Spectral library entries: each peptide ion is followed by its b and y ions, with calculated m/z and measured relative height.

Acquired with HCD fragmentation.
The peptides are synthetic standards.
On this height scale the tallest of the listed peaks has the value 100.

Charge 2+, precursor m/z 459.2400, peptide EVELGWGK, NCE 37
147.11 16 y1
204.13 100 y2
224.12 1 y4^2+
229.12 10 b2
280.66 1 y5^2+
358.16 1 b3
390.21 31 y3
447.24 76 y4
560.32 26 y5
689.36 14 y6
788.43 1 y7

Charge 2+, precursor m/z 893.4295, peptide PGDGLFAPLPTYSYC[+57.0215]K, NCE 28
147.11 10 y1
155.08 7 b2
270.11 36 b3
307.14 17 y2
327.13 28 b4
440.21 43 b5
470.21 10 y3
557.24 12 y4
587.28 29 b6
658.32 39 b7
720.30 8 y5
755.37 3 b8
868.46 17 b9
918.40 48 y7
1031.49 6 y8
1128.54 100 y9
1199.58 41 y10
1229.62 4 b12
1346.64 36 y11

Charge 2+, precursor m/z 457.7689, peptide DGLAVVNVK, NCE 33
147.11 21 y1
173.06 17 b2
230.15 1 y4^2+
246.18 16 y2
279.68 1 y5^2+
286.14 50 b3
315.20 3 y6^2+
357.18 16 b4
360.22 33 y3
371.74 1 y7^2+
456.25 2 b5
459.29 52 y4
555.31 1 b6
558.36 53 y5
629.40 100 y6
742.48 4 y7
799.50 1 y8

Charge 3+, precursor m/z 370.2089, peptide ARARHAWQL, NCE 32
132.10 77 y1
228.15 20 b2
296.67 65 b5^2+
299.18 3 b3
332.19 94 b6^2+
425.23 100 b7^2+
455.28 32 b4
489.26 43 b8^2+
592.34 5 b5
663.38 7 b6

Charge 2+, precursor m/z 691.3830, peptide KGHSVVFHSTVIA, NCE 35
186.12 11 b2
203.14 27 y2
323.18 23 b3
446.74 100 b8^2+
490.26 69 b9^2+
509.28 22 b5
540.78 63 b10^2+
590.32 25 b11^2+
608.35 28 b6
755.42 60 b7
892.48 24 b8

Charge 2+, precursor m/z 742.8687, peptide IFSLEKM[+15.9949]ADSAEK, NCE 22
147.11 34 y1
261.16 18 b2
276.16 18 y2
347.19 12 y3
348.19 17 b3
434.22 100 y4
569.28 16 y10^2+
612.79 100 y11^2+
669.82 11 b12^2+
686.33 38 y12^2+
767.32 18 y7
865.45 14 b7
895.42 19 y8
1051.51 72 b9
1138.54 16 b10
1224.58 37 y11

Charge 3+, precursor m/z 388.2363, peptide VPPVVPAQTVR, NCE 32
175.12 31 y1
197.13 86 b2
274.19 10 y2
294.18 26 b3
375.24 18 y3
393.25 100 b4
492.32 36 b5
503.29 19 y4
574.33 13 y5
671.38 22 y6